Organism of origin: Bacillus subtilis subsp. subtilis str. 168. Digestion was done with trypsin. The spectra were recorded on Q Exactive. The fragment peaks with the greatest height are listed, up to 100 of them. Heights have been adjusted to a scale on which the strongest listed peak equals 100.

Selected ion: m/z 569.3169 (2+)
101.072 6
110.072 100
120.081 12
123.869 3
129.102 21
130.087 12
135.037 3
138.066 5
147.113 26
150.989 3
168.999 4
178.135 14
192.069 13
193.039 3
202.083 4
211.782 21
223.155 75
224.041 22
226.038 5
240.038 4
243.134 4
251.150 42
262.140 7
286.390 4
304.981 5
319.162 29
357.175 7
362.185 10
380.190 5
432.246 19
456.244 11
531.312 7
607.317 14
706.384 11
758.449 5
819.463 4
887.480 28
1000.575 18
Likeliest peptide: HIEVQVIGDK (confidence 0.99)
Molecular formula: C50H84N14O16; Bonds covered: 8 of 9; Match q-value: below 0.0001; Taxon: Bacillus subtilis; Residues the ladder does not order: V4-Q5
Marked peaks: 110.072: Imm-H | 223.155: a2 | 251.150: b2 | 319.162: y3 | 887.480: y8 | 147.113: y1 | 129.102: y1-H2O | 432.246: y4 | 1000.575: y9 | 607.317: b5 | 130.087: y1-NH3 | 706.384: b6 | 456.244: internal EVQV | 362.185: b3-H2O | 262.140: y2 | 357.175: internal EVQ | 531.312: y5 | 101.072: Imm-Q | 758.449: y7 | 380.190: b3 | 819.463: b7 | 243.134: internal IE